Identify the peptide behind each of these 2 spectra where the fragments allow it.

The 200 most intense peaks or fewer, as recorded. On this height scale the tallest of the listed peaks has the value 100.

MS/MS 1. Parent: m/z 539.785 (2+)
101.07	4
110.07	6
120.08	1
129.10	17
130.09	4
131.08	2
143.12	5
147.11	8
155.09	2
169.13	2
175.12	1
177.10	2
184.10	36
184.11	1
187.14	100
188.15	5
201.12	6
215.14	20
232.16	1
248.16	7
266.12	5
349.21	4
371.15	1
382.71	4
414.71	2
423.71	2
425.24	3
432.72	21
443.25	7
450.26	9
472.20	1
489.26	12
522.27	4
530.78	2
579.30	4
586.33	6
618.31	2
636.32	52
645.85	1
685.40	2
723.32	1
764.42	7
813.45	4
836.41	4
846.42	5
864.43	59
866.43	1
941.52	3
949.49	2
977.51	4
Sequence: unknown
Precursor neutral mass: 1077.555 Da

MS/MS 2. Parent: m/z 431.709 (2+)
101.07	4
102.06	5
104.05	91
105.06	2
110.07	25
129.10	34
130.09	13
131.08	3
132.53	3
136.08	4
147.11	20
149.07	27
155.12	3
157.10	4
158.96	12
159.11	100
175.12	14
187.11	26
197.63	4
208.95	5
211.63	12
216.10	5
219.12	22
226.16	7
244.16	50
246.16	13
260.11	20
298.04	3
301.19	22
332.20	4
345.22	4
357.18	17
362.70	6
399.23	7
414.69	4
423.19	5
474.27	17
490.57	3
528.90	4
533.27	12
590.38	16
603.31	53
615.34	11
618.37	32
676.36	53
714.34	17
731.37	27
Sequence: MQEEVAR
Certainty: probable, 95%
Theoretical neutral mass: 861.4015 Da
Share of listed intensity explained: 34%
Bond coverage: 6 of 6
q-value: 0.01
Precursor neutral mass: 861.403 Da
Annotation: 101.07 imm(Q), 102.06 imm(E), 104.05 imm(M), 105.06 imm(M) iso1, 175.12 y1, 246.16 y2, 260.11 b2, 345.22 y3, 357.18 y6-18^2+, 423.19 p-17^2+, 474.27 y4, 603.31 y5, 714.34 y6-17, 731.37 y6

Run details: The sample analysed here came from Mus musculus. The sample was digested using trypsin. Spectra were acquired on Q Exactive.